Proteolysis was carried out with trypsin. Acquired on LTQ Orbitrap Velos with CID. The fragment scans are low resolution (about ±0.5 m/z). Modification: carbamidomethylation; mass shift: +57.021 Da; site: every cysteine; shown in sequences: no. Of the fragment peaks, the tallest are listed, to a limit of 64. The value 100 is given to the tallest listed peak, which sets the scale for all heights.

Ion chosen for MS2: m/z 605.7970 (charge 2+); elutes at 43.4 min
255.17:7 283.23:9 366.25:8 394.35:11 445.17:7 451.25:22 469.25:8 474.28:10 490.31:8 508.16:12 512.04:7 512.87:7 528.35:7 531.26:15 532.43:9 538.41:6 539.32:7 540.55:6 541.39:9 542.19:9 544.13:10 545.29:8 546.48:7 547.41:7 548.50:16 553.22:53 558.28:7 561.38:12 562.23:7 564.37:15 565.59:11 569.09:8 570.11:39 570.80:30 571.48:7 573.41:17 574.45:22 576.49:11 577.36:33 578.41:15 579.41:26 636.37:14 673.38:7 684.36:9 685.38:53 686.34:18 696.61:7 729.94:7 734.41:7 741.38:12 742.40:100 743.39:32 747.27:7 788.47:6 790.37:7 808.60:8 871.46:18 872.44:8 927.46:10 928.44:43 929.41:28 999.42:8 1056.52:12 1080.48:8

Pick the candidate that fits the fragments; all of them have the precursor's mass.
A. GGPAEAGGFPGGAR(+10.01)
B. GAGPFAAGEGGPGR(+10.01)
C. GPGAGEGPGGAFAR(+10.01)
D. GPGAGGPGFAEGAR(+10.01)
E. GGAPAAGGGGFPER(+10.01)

C = GPGAGEGPGGAFAR(+10.01). b and y ions with a match: 6 for A, 6 for B, 13 for C, 8 for D and 7 for E.

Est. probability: 99%
Identified fragments: 255.17 is a4; 283.23 is b4; 451.25 is b6-18; 469.25 is b6; 474.28 is y4; 508.16 is b7-18; 531.26 is y5; 577.36 is y13(2+); 685.38 is y7; 686.34 is y7 M+1; 742.40 is y8; 743.39 is y8 M+1; 790.37 is b11-18; 871.46 is y9; 872.44 is y9 M+1; 927.46 is a12; 928.44 is y10; 929.41 is y10 M+1; 999.42 is y11; 1056.52 is y12